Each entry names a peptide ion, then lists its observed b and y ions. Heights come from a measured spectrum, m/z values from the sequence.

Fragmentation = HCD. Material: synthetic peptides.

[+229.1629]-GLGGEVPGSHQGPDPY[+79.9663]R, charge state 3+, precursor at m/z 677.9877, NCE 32
175.1190 9 y1
287.1917 1 b1
364.1442 1 y5^2+
400.2757 3 b2
456.6842 2 y7^2+
457.2972 2 b3
514.3187 4 b4
515.2014 100 y3
525.2137 15 y8^2+
560.8011 20 b10^2+
568.7297 5 y9^2+
624.8303 42 b11^2+
630.2283 2 y4
643.3613 52 b5
645.7668 54 y11^2+
653.3411 21 b12^2+
695.3010 8 y12^2+
727.2811 14 y5
742.4297 56 b6
759.3809 51 b14^2+
784.3026 45 y6
896.5039 5 b8
912.3611 3 y7
929.4221 2 b16^2+
983.5359 14 b9
1049.4200 2 y8
1120.5948 3 b10
1193.4735 3 y10
1290.5262 6 y11

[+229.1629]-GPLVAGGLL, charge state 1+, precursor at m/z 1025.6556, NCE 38
287.1917 44 b1
384.2444 17 b2
497.3285 100 b3
596.3969 65 b4
667.4340 21 b5
724.4555 12 b6
781.4769 17 b7
894.5610 5 b8

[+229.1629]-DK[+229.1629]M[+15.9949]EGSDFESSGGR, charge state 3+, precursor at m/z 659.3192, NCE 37
175.1190 33 y1
232.1404 3 y2
289.1619 10 y3
345.1971 45 b1
351.7312 22 b2^2+
376.1939 10 y4
425.2489 6 b3^2+
463.2259 60 y5
471.2016 3 y9^2+
489.7702 10 b4^2+
518.2809 1 b5^2+
561.7969 4 b6^2+
592.2686 16 y6
619.3104 49 b7^2+
692.8446 13 b8^2+
702.4550 1 b2
739.3369 100 y7
757.3659 22 b9^2+
800.8819 9 b10^2+
816.3802 9 y13^2+
844.3979 1 b11^2+
854.3639 19 y8
872.9086 3 b12^2+
901.4194 16 b13^2+
941.3959 12 y9
998.4174 37 y10
1127.4600 12 y11

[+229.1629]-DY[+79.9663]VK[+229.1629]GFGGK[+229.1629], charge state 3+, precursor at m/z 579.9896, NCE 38
345.1971 100 b1
376.2757 37 y1
433.2972 26 y2
490.3187 71 y3
522.7802 49 b4^2+
526.3369 45 y6^2+
551.2910 30 b5^2+
575.8711 33 y7^2+
588.2268 28 b2
624.8251 29 b6^2+
637.3871 29 y4
653.3359 10 b7^2+
681.8466 9 b8^2+
687.2952 38 b3
694.4086 74 y5
697.3859 53 y8^2+
1051.6664 4 y6